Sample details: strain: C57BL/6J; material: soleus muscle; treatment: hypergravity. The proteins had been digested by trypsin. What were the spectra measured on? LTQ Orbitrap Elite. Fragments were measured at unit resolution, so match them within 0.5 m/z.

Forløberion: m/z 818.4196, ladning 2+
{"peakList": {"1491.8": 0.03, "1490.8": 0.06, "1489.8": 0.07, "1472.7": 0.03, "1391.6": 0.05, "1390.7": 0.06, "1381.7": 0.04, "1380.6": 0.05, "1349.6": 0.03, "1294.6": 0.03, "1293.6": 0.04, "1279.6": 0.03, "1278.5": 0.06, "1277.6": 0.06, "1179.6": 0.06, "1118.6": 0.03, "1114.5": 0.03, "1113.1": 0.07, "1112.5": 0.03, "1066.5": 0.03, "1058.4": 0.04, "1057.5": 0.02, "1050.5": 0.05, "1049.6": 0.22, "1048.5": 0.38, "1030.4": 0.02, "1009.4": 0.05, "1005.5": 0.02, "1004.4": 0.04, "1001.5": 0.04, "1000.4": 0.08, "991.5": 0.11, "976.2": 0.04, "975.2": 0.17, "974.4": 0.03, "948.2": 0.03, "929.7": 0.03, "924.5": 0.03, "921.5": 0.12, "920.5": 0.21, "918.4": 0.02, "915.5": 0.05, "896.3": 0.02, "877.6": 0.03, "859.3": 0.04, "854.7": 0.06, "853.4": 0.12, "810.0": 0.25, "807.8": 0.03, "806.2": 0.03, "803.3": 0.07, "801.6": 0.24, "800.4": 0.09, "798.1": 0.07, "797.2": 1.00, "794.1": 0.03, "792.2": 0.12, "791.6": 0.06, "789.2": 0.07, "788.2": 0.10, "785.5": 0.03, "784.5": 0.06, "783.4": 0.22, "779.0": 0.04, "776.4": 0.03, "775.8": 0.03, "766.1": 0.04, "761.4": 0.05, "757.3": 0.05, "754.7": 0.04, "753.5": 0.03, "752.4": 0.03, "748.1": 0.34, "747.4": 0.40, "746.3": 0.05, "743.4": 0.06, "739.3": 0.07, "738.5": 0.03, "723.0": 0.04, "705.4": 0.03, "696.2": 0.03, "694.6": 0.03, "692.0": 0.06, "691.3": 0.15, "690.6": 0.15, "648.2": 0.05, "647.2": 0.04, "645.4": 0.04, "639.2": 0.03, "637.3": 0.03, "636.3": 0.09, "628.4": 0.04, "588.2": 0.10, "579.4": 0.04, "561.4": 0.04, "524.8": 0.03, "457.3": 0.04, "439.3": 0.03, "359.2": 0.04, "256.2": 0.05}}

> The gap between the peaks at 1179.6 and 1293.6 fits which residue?
The step is 114.0; asparagine (N) has residue mass 114.0 and matches it.

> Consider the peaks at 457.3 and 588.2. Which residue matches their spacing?
Gap 130.9: methionine (M), residue mass 131.0.

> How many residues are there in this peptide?
15 residues long.

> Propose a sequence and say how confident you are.
(+43.01)-VLSNMGAHFGGYLVK (prob. 85%); else another sequence or form (prob. 15%)

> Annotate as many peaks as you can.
[(747.4, "y14^2"), (1048.5, "y10"), (1049.6, "y10+i"), (783.4, "y7"), (920.5, "y8"), (691.3, "y13^2"), (921.5, "y8+i"), (853.4, "b8"), (991.5, "y9"), (588.2, "b5"), (636.3, "y6"), (1000.4, "b9"), (1489.8, "b14"), (1277.6, "b12"), (1390.7, "b13"), (784.5, "y7+i"), (1179.6, "y11"), (1490.8, "b14+i"), (1278.5, "b12+i"), (256.2, "b2"), (1391.6, "b13+i"), (1380.6, "y13"), (1293.6, "y12"), (1001.5, "b9+i"), (579.4, "y5"), (645.4, "b6"), (359.2, "y3"), (457.3, "b4"), (1381.7, "y13+i"), (524.8, "y10^2"), (1114.5, "b11"), (637.3, "y6+i"), (439.3, "b4-18"), (1294.6, "y12+i"), (1472.7, "b14-17"), (1057.5, "b10")]

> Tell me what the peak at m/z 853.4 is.
That peak, m/z 853.4, is b8: the first 8 residues (VLSNMGAH), charge 1+.